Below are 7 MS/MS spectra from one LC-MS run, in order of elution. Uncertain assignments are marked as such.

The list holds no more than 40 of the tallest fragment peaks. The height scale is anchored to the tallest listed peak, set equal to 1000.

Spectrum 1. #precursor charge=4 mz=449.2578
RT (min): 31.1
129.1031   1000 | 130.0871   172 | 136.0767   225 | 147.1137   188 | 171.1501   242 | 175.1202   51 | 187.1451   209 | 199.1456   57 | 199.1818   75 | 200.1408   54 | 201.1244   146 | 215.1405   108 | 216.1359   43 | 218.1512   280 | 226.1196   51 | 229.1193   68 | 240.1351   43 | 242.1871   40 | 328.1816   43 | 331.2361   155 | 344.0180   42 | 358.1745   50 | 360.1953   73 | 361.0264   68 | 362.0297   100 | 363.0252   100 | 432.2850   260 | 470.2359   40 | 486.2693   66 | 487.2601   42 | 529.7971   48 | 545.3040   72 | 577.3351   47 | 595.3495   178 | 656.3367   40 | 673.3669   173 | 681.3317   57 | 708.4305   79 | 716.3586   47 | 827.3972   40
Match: IKNDKTEKEIYTLAK, probability 99%
Mass error: +4.8 ppm | Cleavages seen: 7 of 14
Fragment matches:
* 129.1031 = y1-H2O
* 130.0871 = y1-NH3
* 136.0767 = imm(Y)
* 147.1137 = y1
* 200.1408 = y2-H2O
* 201.1244 = y2-NH3
* 218.1512 = y2
* 242.1871 = b2
* 331.2361 = y3
* 358.1745 = internal KND
* 432.2850 = y4
* 486.2693 = internal KNDK
* 577.3351 = y5-H2O
* 595.3495 = y5
* 708.4305 = y6

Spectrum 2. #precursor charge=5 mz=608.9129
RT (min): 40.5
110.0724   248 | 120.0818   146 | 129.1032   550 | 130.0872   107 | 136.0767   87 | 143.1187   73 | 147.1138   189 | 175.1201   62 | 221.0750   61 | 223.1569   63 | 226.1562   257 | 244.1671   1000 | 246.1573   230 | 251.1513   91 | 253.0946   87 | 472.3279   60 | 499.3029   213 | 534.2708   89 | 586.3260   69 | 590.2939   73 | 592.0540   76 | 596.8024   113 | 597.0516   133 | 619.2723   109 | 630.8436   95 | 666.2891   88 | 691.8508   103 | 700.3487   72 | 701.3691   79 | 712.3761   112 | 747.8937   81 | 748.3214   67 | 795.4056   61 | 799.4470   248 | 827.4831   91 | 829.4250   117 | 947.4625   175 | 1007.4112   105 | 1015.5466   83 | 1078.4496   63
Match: KASEGLN[+0.9840]STLKDHIMSHPALHDALNDPK, probability 35%; or KASEGLNSTLKDHIMSHPALHDALN[+0.9840]DPK, probability 15%; or KASEGLNSTLKDHIMSHPALHDALNDPK via the M+1 peak, probability 10%
Fragment matches (best match):
* 110.0724 = imm(H)
* 129.1032 = y1-H2O
* 130.0872 = y1-NH3
* 147.1138 = y1
* 226.1562 = y2-H2O
* 244.1671 = y2
* 534.2708 = internal PALHD
* 586.3260 = b6
* 691.8508 = b13++
* 795.4056 = b22+++
* 947.4625 = y17-NH3++

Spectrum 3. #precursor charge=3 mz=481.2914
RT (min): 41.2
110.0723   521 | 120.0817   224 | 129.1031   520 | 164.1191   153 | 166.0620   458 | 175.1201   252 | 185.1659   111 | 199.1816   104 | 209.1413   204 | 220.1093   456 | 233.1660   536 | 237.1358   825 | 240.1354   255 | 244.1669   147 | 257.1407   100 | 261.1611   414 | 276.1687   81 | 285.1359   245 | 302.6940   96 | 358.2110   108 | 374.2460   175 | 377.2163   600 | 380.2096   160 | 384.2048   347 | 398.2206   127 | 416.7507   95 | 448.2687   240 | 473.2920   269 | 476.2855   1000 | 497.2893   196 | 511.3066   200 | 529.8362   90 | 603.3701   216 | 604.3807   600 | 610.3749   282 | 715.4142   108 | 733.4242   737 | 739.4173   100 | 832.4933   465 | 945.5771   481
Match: VHFILVEKVTTR, probability 99%
Mass error: +4.9 ppm | Cleavages seen: 11 of 11
Fragment matches:
* 110.0723 = imm(H)
* 120.0817 = imm(F)
* 175.1201 = y1
* 209.1413 = a2
* 233.1660 = internal FI-CO
* 237.1358 = b2
* 257.1407 = internal HF-CO
* 261.1611 = internal FI
* 276.1687 = y2
* 285.1359 = internal HF
* 302.6940 = y5++
* 358.2110 = y6-H2O++
* 374.2460 = internal FIL
* 377.2163 = y3
* 384.2048 = b3
* 398.2206 = internal HFI
* 416.7507 = y7++
* 448.2687 = y11+++
* 473.2920 = y8++
* 476.2855 = y4
* 497.2893 = b4
* 511.3066 = internal HFIL
* 529.8362 = y9++
* 603.3701 = y10++
* 604.3807 = y5
* 610.3749 = b5
* 715.4142 = y6-H2O
* 733.4242 = y6
* 832.4933 = y7
* 945.5771 = y8

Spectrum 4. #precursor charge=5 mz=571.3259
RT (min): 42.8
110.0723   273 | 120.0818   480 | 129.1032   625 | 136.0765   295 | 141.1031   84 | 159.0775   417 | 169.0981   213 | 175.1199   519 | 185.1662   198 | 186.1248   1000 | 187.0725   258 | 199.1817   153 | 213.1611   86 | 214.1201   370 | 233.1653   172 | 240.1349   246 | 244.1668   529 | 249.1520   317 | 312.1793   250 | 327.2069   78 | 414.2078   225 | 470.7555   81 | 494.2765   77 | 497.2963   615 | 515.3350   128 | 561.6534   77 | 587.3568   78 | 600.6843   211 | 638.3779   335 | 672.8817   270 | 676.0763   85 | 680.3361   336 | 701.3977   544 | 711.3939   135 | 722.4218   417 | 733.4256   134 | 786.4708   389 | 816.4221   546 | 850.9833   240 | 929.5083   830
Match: DAEKVHFILVEKVTTRFKVDGKHR, probability 99%
Mass error: +3.9 ppm | Cleavages seen: 13 of 23
Fragment matches:
* 110.0723 = imm(H)
* 120.0818 = imm(F)
* 159.0775 = a2
* 175.1199 = y1
* 185.1662 = internal LV-CO
* 186.1248 = internal GK
* 187.0725 = b2
* 213.1611 = internal LV
* 249.1520 = y4++
* 312.1793 = y2
* 414.2078 = b7++
* 470.7555 = b8++
* 494.2765 = internal EKVH
* 497.2963 = y4
* 600.6843 = y15+++
* 638.3779 = y16+++
* 672.8817 = y11++
* 676.0763 = y17+++
* 680.3361 = b6
* 711.3939 = y6
* 722.4218 = y12++
* 786.4708 = y13++
* 850.9833 = y14++

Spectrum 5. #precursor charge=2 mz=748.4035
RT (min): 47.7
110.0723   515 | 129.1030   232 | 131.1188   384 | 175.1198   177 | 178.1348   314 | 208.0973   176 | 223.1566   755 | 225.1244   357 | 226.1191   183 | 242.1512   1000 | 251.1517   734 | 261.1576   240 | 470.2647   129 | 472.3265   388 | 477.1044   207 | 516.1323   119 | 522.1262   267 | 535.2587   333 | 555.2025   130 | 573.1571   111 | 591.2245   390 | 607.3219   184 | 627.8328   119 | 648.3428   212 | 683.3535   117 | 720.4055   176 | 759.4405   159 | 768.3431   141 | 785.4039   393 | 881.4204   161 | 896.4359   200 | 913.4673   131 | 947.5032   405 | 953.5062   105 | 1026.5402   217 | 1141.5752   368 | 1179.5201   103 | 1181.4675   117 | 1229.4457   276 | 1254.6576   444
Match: LQIDIQHLC[+57.0215]LN[+0.9840]K, probability 99%
Mass error: +4.0 ppm | Cleavages seen: 7 of 11
Fragment matches:
* 110.0723 = imm(H)
* 129.1030 = y1-H2O
* 223.1566 = internal HL-CO
* 225.1244 = b2-NH3
* 242.1512 = b2
* 251.1517 = internal HL
* 470.2647 = b4
* 535.2587 = y4
* 627.8328 = y10++
* 648.3428 = y5
* 683.3535 = y11-NH3++
* 785.4039 = y6
* 896.4359 = y7-NH3
* 913.4673 = y7
* 1026.5402 = y8
* 1141.5752 = y9
* 1254.6576 = y10

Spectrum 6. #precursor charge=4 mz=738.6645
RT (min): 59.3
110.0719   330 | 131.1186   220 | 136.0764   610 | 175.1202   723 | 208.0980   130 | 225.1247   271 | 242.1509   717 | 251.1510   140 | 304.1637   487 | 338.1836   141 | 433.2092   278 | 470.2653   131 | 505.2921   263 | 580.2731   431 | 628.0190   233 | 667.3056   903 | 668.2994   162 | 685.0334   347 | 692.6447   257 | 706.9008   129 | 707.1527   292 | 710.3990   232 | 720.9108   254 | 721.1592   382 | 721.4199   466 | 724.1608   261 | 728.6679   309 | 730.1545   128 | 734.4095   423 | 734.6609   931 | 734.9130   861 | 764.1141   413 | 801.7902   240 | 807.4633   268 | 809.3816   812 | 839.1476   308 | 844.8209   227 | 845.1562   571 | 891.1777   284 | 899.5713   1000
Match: AGGPHLEYFVRLEVRRGDLAALLSGVR, probability 60%
Fragment matches:
* 110.0719 = imm(H)
* 136.0764 = imm(Y)
* 175.1202 = y1
* 685.0334 = b18+++
* 720.9108 = y26++++
* 721.1592 = y26++++ 13C
* 734.4095 = precursor-NH3++++
* 734.6609 = precursor-NH3++++ 13C
* 734.9130 = precursor-NH3++++ 13C2
* 764.1141 = y20+++
* 844.8209 = y22+++
* 845.1562 = y22+++ 13C
* 899.5713 = y9

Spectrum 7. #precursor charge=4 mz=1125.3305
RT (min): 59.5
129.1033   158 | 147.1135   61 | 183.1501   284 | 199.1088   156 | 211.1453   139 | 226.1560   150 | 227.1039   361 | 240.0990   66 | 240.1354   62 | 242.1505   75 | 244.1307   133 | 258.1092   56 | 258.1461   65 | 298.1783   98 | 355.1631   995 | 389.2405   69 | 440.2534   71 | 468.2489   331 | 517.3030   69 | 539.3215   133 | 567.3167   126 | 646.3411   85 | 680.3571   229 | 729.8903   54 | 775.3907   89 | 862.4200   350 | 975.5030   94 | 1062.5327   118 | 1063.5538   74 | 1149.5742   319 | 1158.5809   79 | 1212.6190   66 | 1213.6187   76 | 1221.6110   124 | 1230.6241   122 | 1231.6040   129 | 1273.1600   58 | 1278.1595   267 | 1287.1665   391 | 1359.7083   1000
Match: EKPKPDFYIQDINAGLRDETEIPEQLVPISSLSEEQLEK, probability 90%
Mass error: +2.8 ppm | Cleavages seen: 15 of 38
Fragment matches:
* 129.1033 = y1-H2O
* 147.1135 = y1
* 183.1501 = internal IP-CO
* 199.1088 = internal PE-CO
* 211.1453 = internal IP
* 226.1560 = internal KP
* 227.1039 = internal PE
* 240.0990 = internal EQ-H2O
* 240.1354 = b2-H2O
* 242.1505 = b4++
* 258.1092 = internal EQ
* 258.1461 = b2
* 298.1783 = internal PIS
* 355.1631 = internal PEQ
* 389.2405 = y3
* 468.2489 = internal IPEQ
* 517.3030 = y4
* 567.3167 = internal PEQLV
* 646.3411 = y5
* 680.3571 = y12++
* 729.8903 = y13++
* 775.3907 = y6
* 862.4200 = y7
* 975.5030 = y8
* 1062.5327 = y9
* 1149.5742 = y10
* 1221.6110 = b21-H2O++
* 1230.6241 = b21++
* 1278.1595 = b22-H2O++
* 1287.1665 = b22++
* 1359.7083 = y12

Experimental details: Sample from Homo sapiens. Proteins were digested with trypsin. Fragmentation mode: HCD.